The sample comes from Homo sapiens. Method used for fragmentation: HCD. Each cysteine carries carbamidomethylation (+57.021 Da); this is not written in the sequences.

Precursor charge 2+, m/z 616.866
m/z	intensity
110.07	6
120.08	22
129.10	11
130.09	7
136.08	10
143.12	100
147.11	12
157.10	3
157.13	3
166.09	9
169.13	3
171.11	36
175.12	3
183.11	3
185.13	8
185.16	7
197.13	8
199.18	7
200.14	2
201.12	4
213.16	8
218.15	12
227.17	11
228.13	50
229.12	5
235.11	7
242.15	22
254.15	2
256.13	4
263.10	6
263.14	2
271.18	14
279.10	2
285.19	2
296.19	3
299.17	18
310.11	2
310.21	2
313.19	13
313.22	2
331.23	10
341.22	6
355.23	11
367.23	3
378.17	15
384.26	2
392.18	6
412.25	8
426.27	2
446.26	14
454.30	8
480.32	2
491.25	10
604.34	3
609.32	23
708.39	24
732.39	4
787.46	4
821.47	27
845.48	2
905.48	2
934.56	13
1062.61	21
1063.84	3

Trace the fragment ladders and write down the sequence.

The precursor has m/z 616.866 and charge 2+, which gives a neutral mass of 1231.717 Da.

y series read C-terminus first; origin at water plus a proton (19.018):
y1 147.11: +128.09 = K
y2 218.15: +71.04 = A
y3 331.23: +113.08 = L/I
y4 446.26: +115.03 = D
y5 609.32: +163.06 = Y
y6 708.39: +99.07 = V
y7 821.47: +113.08 = L/I
y8 934.56: +113.09 = L/I
y 1062.61: +128.05 = a gap that fits Q, or A + G (order open)
End of the y ladder to MH+: 170.11 = a gap that fits A + V, or G + L/I (order open)

The b-ion series, read from the N-terminus, with a start of 1.007 (one proton):
b2 171.11: +170.10 = a gap that fits A + V, or G + L/I (order open)
b3 228.13: +57.02 = G
b4 299.17: +71.04 = A
b5 412.25: +113.08 = L/I
b 787.46: +375.21 = a stretch of undetermined residues

From these steps alone: <gap 170.10>GALLVYDLAK. L = Leu or Ile.

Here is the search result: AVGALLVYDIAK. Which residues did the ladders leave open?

AV accounts for the 170.10 gap (calc. 170.106).
Calculated mass 1231.718 Da; observed 1231.717 Da.

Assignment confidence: near certain
Fragment ions:
mz,ion
129.10,y1-H2O
130.09,y1-NH3
136.08,Imm-Y
143.12,a2
147.11,y1
157.10,internal VG
157.13,internal AL-CO
171.11,b2
185.13,internal AL
185.16,internal LV-CO
199.18,internal LL-CO
200.14,a3
201.12,y2-NH3
213.16,internal LV
218.15,y2
227.17,internal LL
228.13,b3
229.12,internal DI
242.15,internal GAL
263.14,internal VY
271.18,a4
279.10,internal YD
299.17,b4
331.23,y3
341.22,internal VGAL
355.23,internal GALL
378.17,internal VYD
384.26,a5
392.18,internal YDI
412.25,b5
446.26,y4
491.25,internal LVYD
609.32,y5
708.39,y6
787.46,b8
821.47,y7
934.56,y8
1062.61,y10